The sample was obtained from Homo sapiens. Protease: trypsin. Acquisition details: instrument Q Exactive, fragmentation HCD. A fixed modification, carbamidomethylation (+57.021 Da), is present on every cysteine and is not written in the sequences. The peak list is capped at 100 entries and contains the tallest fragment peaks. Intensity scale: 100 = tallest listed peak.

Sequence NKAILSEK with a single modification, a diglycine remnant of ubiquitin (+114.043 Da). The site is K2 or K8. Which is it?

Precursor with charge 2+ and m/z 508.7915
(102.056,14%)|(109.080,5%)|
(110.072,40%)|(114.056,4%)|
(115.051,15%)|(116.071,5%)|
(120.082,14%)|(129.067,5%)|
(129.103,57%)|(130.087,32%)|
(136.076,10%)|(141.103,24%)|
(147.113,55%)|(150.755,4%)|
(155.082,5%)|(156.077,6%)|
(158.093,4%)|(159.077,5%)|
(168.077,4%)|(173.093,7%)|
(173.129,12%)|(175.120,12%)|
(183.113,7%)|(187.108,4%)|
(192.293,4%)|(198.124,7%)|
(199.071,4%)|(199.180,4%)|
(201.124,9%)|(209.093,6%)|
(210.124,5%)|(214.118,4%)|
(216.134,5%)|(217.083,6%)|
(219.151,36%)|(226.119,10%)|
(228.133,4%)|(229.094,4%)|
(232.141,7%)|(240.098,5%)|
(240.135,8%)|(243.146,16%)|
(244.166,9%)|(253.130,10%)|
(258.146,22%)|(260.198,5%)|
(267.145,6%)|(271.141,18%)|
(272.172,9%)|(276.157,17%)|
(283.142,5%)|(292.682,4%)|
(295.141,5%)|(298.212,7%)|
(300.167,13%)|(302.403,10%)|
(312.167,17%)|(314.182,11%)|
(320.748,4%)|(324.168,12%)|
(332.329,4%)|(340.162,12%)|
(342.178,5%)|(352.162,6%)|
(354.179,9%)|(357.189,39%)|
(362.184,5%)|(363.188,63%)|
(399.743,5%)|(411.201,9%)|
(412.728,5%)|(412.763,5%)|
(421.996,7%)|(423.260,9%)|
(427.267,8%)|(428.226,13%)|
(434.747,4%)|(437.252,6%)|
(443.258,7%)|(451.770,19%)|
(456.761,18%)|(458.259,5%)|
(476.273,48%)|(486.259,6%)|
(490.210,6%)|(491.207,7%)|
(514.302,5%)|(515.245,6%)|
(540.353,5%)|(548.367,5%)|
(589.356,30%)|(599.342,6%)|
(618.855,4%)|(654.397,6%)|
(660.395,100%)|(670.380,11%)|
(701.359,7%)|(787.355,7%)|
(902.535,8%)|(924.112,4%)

The peptide is NK(+114.04)AILSEK, with the modification on K2. K2 fits y1 at 147.113, y3 at 363.188 and y6 at 660.395; the alternative, K8, fails to.

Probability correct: 0.99
Explained peaks:
immonium E 102.056
y1-H2O 129.103
y1-NH3 130.087
y1 147.113
y2-H2O 258.146
y2 276.157
int(AIL) 298.212
b2-NH3 340.162
b2 357.189
y3 363.188
b3-NH3 411.201
int(K(+114.04)AI) 427.267
b3 428.226
y7-NH3++ 443.258
y7++ 451.770
y4-H2O 458.259
y4 476.273
int(K(+114.04)AIL) 540.353
y5 589.356
b5 654.397
y6 660.395
y7 902.535